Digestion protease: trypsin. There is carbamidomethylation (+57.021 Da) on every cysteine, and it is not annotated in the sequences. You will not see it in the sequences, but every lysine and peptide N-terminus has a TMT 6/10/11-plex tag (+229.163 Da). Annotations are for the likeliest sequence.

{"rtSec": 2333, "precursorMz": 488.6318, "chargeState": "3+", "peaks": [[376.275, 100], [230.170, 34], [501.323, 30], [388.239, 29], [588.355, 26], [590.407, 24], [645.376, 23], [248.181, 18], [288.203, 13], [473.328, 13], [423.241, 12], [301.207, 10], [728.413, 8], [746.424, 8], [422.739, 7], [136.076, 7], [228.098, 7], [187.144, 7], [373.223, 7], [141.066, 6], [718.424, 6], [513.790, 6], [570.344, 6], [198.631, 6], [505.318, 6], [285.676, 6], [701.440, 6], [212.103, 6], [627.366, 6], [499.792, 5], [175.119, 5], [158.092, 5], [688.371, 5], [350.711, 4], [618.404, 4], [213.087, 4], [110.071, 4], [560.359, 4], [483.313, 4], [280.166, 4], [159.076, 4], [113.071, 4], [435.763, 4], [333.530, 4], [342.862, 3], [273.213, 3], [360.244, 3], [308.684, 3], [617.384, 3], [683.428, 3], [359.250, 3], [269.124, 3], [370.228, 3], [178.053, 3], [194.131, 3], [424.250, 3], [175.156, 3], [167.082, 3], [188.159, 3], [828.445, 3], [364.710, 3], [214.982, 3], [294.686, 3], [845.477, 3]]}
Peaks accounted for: 376.275 is y1 +K, 590.407 is y3 +TI, 301.207 is b1 +A, 388.239 is b2 +S, 501.323 is b3 +L, 588.355 is b4 +S, 645.376 is b5 +G, 746.424 is b6 +T, 359.250 is y1-NH3, 701.440 is y4-NH3, 370.228 is b2-H2O, 483.313 is b3-H2O, 570.344 is b4-H2O, 627.366 is b5-H2O, 728.413 is b6-H2O, 273.213 is a1, 360.244 is a2, 473.328 is a3, 560.359 is a4, 617.384 is a5, 141.066 is int. GT-H2O, 159.076 is int. GT, 230.170 is whole tag
Best hit: ASLSGTQTIK
Match probability: 99%
PTMs: only the fixed ones
Formula: C58[13C]8H116N14[15N]2O20
Theoretical neutral mass: 1462.8761 Da
Error: -1.7 ppm
Bond coverage: 8 of 9
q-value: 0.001
Order not shown by the fragments: T8-I9